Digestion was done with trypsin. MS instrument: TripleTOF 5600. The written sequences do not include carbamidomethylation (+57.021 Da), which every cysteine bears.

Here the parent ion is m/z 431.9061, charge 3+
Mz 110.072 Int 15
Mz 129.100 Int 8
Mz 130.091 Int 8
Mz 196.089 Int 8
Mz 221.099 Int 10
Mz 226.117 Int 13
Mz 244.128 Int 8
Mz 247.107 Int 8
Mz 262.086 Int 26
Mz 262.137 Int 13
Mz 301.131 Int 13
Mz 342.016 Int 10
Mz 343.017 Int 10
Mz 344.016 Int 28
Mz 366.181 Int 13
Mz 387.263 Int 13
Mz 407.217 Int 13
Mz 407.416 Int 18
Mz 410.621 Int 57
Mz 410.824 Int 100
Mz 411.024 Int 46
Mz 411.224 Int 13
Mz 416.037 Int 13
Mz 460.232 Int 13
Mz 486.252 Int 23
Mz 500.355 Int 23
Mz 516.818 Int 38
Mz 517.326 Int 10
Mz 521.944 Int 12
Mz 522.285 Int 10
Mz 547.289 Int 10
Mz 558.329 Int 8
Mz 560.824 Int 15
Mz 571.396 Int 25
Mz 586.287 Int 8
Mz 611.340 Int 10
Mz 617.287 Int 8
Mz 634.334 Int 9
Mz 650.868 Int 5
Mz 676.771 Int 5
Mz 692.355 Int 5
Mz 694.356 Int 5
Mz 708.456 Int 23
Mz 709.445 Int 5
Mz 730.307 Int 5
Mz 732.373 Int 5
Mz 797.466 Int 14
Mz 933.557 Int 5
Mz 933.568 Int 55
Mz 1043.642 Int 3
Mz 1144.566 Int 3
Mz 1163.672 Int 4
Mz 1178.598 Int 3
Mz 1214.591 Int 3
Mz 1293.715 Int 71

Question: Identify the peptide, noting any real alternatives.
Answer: NM[Oxidation]VPQHALVIR
Estimated probability: 95%

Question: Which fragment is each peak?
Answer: 500.36 y4+, 571.40 y5+, 708.46 y6+, 933.57 y8+, 516.82 y9++, 262.09 b2+, 1293.72 p+, 110.07 imm(H)

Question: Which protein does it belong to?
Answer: Sodium/potassium-transporting ATPase subunit alpha (ATP1A4, A0A344X2S4), residues 172 to 182.